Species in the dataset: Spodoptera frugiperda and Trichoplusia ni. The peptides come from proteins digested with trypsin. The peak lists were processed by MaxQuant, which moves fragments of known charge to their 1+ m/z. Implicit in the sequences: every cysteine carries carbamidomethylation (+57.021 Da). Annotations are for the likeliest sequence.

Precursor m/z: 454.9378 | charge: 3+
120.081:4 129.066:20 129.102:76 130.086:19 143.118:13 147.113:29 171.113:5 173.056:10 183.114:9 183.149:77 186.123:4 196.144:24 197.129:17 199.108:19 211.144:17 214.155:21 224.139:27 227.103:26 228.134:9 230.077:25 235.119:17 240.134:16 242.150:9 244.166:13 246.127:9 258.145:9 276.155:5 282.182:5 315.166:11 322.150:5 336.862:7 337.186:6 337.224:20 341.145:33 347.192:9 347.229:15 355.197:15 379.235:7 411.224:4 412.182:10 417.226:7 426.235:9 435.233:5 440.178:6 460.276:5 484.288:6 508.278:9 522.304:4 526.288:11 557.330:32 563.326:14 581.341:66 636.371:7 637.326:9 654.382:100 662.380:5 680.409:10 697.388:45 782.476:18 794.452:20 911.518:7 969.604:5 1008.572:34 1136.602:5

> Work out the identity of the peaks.
147.113  y1+
276.155  y2+
347.192  y3+
460.276  y4+
557.330  y5+
654.382  y6+
782.476  y7+
911.518  y8+
1008.572  y9+
336.862  y9+++
242.150  b2+
129.102  y1-H2O+
130.086  y1-NH3+
258.145  y2-H2O+
636.371  y6-H2O+
224.139  b2-H2O+
337.224  b3-H2O+
214.155  a2+
282.182  internal PLA
337.186  internal PEK-H2O
355.197  internal PEK
379.235  internal PPLA
411.224  internal PLAE
508.278  internal PPLAE

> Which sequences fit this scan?
QIIPEKPPLAEK
Est. probability: 99%